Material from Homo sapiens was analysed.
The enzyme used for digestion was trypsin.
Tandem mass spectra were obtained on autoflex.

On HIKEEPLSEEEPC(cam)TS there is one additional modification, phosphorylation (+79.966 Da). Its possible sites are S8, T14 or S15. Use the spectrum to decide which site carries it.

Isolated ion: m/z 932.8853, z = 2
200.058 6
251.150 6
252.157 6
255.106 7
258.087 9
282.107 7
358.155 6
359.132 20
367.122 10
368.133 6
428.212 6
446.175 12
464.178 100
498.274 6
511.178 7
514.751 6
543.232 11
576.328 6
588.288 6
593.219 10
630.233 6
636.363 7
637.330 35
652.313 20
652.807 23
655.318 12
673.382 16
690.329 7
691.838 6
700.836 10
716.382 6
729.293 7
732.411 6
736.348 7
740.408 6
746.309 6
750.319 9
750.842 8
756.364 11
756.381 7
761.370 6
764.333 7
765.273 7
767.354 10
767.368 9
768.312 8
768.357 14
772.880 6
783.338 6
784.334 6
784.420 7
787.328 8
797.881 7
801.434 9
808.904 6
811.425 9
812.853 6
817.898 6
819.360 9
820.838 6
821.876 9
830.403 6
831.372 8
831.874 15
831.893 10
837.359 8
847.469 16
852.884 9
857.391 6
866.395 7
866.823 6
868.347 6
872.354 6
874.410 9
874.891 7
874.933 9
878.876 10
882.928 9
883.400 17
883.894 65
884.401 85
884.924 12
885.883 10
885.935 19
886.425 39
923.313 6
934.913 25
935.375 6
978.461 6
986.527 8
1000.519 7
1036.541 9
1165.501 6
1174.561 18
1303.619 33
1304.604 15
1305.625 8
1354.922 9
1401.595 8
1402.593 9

y3 at 367.122, y4 at 464.178 and y5 at 593.219 can be explained by S8 but not by T14. A fit to y3 at 367.122, y4 at 464.178 and y5 at 593.219 is obtained with S8 and not with S15. So it is S8: HIKEEPLS(ph)EEEPC(cam)TS.

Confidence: 0.99
Matched peaks: 251.150 (b2), 367.122 (y3), 446.175 (y4-H2O), 464.178 (y4), 593.219 (y5), 637.330 (b5), 652.313 (b11-H3PO4++), 700.836 (b12-H3PO4++), 716.382 (b6-H2O), 765.273 (int(PLS(ph)EEE)), 820.838 (b13-H2O++), 831.372 (b14-H3PO4++), 831.874 (b14-H3PO4++ isotope), 847.469 (b7), 883.894 (precursor-H3PO4++), 884.401 (precursor-H3PO4++ isotope), 1174.561 (b10-H3PO4), 1303.619 (b11-H3PO4), 1401.595 (b11), 1402.593 (b11 isotope)